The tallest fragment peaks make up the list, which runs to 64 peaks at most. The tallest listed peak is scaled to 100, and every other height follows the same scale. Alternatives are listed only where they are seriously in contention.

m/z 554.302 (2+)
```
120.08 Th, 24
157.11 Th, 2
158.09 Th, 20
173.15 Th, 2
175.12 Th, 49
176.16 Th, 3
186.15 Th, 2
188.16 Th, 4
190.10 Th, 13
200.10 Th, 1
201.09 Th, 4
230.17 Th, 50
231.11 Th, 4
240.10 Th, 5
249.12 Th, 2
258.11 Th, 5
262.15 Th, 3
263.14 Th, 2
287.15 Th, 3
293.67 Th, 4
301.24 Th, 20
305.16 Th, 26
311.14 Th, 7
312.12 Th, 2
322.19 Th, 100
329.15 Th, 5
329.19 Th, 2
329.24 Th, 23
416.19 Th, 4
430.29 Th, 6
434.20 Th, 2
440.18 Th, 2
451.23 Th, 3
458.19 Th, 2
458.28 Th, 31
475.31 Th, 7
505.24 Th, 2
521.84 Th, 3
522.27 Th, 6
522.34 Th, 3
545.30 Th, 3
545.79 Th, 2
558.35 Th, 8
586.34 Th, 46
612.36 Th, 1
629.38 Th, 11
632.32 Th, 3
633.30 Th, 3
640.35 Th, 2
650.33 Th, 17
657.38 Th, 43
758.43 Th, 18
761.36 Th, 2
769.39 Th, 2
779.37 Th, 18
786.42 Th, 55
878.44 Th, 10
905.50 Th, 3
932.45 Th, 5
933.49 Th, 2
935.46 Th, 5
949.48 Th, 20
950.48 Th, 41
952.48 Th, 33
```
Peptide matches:
1) [TMT6plex]-VEQAEFR [near certain, 99%]
PTMs: a TMT 6/10/11-plex tag on the N-terminus; Molecular formula: C46[13C]4H79N12[15N]O15; Monoisotopic mass: 1106.5923 Da; Share of listed intensity explained: 78%; Bonds covered: 6 of 6; Protein match: Synapsin (Syn, Q24546); Residues: 163-169; Neutral mass: 1106.589 Da; Residues whose order the peaks leave open: none
Ion assignments: [(322.19, "y2+"), (786.42, "b5+"), (230.17, "whole tag"), (175.12, "y1+"), (586.34, "b3+"), (657.38, "b4+"), (458.28, "b2+"), (305.16, "y2-NH3+"), (120.08, "F immonium"), (329.24, "b1+"), (301.24, "a1+"), (158.09, "y1-NH3+"), (758.43, "a5+"), (779.37, "y6+"), (650.33, "y5+"), (629.38, "a4+"), (558.35, "a3+"), (311.14, "EQA-H2O internal"), (522.27, "y4+"), (430.29, "a2+"), (240.10, "EQ-H2O internal"), (329.15, "EQA internal"), (258.11, "EQ internal"), (201.09, "AE internal"), (905.50, "a6+"), (633.30, "y5-NH3+"), (545.30, "prec-H2O++"), (451.23, "y3+"), (632.32, "y5-H2O+"), (761.36, "y6-H2O+"), (933.49, "b6+"), (769.39, "b5-NH3+"), (505.24, "y4-NH3+"), (458.19, "EQAE internal"), (640.35, "b4-NH3+"), (434.20, "y3-NH3+"), (157.11, "y1-H2O+"), (545.79, "prec-NH3++"), (200.10, "QA internal")]

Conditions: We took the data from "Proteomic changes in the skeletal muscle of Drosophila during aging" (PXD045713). The specimen is from Drosophila melanogaster. Conditions of this sample: run type: fraction series; strain: w1118; material: thorax (skeletal muscle), male; mixed conditions: age 1 week and 8 weeks; fraction: 4. The proteins had been digested by trypsin. The mass spectrometer used was Orbitrap Fusion, with HCD as the fragmentation method.